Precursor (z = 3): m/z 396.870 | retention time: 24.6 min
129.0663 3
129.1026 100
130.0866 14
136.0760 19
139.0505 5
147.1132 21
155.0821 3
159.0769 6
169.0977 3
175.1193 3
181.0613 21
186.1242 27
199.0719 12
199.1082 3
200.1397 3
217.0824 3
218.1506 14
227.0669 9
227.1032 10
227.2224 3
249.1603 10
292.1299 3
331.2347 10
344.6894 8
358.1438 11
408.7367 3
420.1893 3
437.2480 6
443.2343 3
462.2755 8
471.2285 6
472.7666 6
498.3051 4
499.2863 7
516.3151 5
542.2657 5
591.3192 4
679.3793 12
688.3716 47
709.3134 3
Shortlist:
* EDAGKPEMLAK [0.99]
Elemental formula: C50H85N13O18S
Calculated mass: 1187.5856 Da
Bond coverage: 9 of 10
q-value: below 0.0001
Protein match: Heterogeneous nuclear ribonucleoprotein A0,-like (hnrnpa0l, Q7ZU48)
Taxon: Danio rerio
Residues the ladder does not order: E1-D2
Assignments: y_1 (147.1132), y_2 (218.1506), y_3 (331.2347), y_4 (462.2755), y_5 (591.3192), y_6 (688.3716), y_6++ (344.6894), y_7++ (408.7367), y_8++ (437.2480), y_9++ (472.7666), y_1-H2O (129.1026), y_1-NH3 (130.0866), y_2-H2O (200.1397), b_2-H2O (227.0669), b_7-H2O (709.3134), a_2 (217.0824), PEM internal (358.1438), PEML internal (471.2285), PEMLA internal (542.2657)

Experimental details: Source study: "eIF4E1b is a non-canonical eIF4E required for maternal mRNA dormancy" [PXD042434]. Sample species: Danio rerio. The proteins were cleaved with trypsin. Fragmented using HCD.